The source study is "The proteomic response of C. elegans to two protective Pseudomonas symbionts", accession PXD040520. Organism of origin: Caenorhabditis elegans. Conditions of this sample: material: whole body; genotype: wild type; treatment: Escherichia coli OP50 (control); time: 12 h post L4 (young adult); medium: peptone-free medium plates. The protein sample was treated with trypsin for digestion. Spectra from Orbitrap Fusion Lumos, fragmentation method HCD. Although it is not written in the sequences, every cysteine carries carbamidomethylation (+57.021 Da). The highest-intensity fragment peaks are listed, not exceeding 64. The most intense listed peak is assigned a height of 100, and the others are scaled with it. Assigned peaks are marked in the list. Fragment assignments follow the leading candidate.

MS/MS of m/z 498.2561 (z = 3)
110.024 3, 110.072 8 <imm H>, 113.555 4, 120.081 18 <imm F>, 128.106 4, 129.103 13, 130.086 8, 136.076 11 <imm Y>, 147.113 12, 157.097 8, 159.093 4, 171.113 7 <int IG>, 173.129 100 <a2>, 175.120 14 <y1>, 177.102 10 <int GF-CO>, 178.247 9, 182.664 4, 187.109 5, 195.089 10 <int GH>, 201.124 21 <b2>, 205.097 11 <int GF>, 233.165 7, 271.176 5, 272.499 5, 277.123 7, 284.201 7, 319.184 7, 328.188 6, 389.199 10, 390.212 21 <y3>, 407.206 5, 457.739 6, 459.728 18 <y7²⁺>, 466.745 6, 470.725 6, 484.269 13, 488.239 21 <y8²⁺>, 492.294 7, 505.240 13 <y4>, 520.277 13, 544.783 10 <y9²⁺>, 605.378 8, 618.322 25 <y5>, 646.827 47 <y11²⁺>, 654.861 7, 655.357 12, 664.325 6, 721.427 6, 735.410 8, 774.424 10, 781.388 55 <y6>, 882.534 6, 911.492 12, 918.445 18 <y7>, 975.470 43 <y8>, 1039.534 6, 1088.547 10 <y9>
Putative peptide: SIGFIGHYLDQSR (confidence 0.99)
Formula: C67H101N19O20; Calculated mass: 1491.7470 Da; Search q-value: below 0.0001